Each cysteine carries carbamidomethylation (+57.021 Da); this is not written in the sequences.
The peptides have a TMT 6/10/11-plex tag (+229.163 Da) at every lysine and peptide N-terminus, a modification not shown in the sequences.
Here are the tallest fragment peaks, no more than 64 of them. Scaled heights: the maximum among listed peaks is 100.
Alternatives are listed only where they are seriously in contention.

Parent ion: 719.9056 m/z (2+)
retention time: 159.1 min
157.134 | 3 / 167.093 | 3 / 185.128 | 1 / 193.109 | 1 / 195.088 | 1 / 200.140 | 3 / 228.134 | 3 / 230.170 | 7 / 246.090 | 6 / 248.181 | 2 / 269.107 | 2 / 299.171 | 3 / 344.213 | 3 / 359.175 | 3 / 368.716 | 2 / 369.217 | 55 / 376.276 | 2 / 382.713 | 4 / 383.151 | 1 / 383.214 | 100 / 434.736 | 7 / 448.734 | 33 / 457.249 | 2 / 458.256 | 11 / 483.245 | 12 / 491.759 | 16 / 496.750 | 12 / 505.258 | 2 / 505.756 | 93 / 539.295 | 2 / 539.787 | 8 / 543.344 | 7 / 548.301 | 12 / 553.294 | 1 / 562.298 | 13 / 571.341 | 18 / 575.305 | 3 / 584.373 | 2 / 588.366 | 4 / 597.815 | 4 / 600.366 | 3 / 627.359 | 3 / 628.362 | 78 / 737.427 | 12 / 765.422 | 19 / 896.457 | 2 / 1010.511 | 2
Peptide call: NGGLGHMNIALL, 99%
Modifications: only the fixed ones; Calculated mass: 1437.7965 Da; Matched intensity: 81%; Bonds covered: 9 of 11; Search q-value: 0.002; Taxon: Homo sapiens; Measured neutral mass: 1437.797 Da
Identified fragments:
m/z 157.134: IA-CO internal
m/z 167.093: GH-CO internal
m/z 185.128: IA internal
m/z 195.088: GH internal
m/z 200.140: NI-CO internal
m/z 228.134: NI internal
m/z 230.170: whole tag
m/z 246.090: MN internal
m/z 269.107: HM internal
m/z 299.171: NIA internal
m/z 344.213: b1
m/z 359.175: MNI internal
m/z 383.151: HMN internal
m/z 383.214: b6^2+
m/z 434.736: y8^2+
m/z 448.734: b7^2+
m/z 458.256: b3
m/z 496.750: b8-H2O^2+
m/z 505.756: b8^2+
m/z 539.787: y11-NH3^2+
m/z 543.344: a4
m/z 548.301: y11^2+
m/z 553.294: b9-H2O^2+
m/z 562.298: b9^2+
m/z 571.341: b4
m/z 597.815: b10^2+
m/z 600.366: a5
m/z 628.362: b5
m/z 737.427: a6
m/z 765.422: b6
m/z 896.457: b7
m/z 1010.511: b8

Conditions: The analysed material came from Homo sapiens. Conditions of this sample: material: lung tissue; clinical group: never-smoker lung adenocarcinoma without EGFR or ALK alteration; extract: tryptic peptides, high-pH reversed-phase fraction, global proteome; fraction: 7. The proteins had been digested by trypsin. Instrument and fragmentation method: Q Exactive, HCD.